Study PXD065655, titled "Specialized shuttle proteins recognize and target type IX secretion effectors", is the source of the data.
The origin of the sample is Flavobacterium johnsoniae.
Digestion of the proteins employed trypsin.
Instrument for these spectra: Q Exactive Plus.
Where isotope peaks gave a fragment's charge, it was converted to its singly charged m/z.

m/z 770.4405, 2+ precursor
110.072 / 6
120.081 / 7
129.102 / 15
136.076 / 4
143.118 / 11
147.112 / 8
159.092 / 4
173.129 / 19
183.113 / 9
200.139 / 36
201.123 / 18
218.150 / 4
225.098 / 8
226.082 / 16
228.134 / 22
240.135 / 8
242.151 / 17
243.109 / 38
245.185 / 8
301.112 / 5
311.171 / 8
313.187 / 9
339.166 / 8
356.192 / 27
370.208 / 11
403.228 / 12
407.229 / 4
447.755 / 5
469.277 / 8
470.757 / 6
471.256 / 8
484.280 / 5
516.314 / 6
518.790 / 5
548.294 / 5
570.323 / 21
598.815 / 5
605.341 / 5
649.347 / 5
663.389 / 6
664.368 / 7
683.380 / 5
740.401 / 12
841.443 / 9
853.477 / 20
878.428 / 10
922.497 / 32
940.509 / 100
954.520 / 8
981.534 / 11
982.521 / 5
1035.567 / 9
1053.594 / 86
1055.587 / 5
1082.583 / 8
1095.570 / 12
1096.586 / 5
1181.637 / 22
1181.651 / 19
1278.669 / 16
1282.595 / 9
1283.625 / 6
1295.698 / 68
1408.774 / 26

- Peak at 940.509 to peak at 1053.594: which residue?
  The residue matching the gap of 113.085 is leucine or isoleucine (L/I), residue mass 113.084.

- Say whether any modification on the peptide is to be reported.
  No, nothing to report.

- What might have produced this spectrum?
  VTGPSKPSSVIQNII (confidence 99%)

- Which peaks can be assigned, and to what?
    940.509 b10
  1053.594 b11
  1295.698 b13
  243.109 internal QN
  200.139 internal NI-CO
  922.497 b10-H2O
  356.192 internal IQN
  1408.774 b14
  228.134 internal NI
  570.323 b6
  1181.651 b12
  173.129 a2
  201.123 b2
  242.151 internal IQ
  1278.669 b13-NH3
  370.208 internal GPSK
  841.443 b9
  183.113 b2-H2O
  313.187 internal PSK
  245.185 y2
  240.135 b3-H2O
  469.277 y4-H2O
  470.757 b10^2+
  518.790 b11-NH3^2+